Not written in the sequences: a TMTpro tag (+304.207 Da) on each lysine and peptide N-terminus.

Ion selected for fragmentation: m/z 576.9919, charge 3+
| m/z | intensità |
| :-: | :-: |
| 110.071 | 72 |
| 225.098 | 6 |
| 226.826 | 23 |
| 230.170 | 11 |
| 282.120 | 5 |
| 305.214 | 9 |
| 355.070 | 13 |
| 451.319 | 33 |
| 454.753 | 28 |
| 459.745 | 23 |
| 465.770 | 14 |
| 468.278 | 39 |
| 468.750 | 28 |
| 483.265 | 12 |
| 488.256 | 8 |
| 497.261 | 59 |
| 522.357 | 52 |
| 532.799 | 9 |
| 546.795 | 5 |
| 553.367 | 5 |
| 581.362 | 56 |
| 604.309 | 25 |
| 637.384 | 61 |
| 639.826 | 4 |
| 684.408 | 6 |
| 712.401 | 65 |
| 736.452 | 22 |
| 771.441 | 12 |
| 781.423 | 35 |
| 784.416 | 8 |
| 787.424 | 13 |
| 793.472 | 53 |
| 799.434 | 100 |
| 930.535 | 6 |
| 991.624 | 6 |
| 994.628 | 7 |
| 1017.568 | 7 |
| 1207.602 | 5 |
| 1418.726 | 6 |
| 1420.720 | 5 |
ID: YLMSHGVDAK [very strong]
Mods: only the fixed ones | Error: +0.8 ppm | Intensity explained: 85% | Source protein: Aconitate hydratase (acnA, Q6MIH9) | Position in protein: 695-704 | Organism: Bdellovibrio bacteriovorus | Neutral mass: 1727.954 Da | Order taken from the database: none
Peak labels: b4 at 799.434, Imm-H at 110.071, b3 at 712.401, y3 at 637.384, b6 2+ at 497.261, b2 at 581.362, y5 at 793.472, y2 at 522.357, b1 at 468.278, b4-H2O at 781.423, y1 at 451.319, b5 2+ at 468.750, b8 2+ at 604.309, b5-H2O 2+ at 459.745, y4 at 736.452, y6 2+ at 465.770, a4 at 771.441, tag ion at 305.214, b6-H2O 2+ at 488.256, y7 at 1017.568, int(SH) at 225.098, y6 at 930.535, a3 at 684.408, int(SHG) at 282.120, b7 2+ at 546.795, b8 at 1207.602, a2 at 553.367, b9 2+ at 639.826

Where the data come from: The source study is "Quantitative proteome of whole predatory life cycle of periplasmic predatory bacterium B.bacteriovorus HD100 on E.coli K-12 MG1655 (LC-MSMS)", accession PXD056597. Species: Bdellovibrio bacteriovorus HD100. Recorded for this sample: strain: HD100 and K-12 MG1655; material: cell pellet; genotype: wild type; medium: Ca/HEPES buffer. Protease for the digest: trypsin. MS instrument: Orbitrap Fusion Lumos.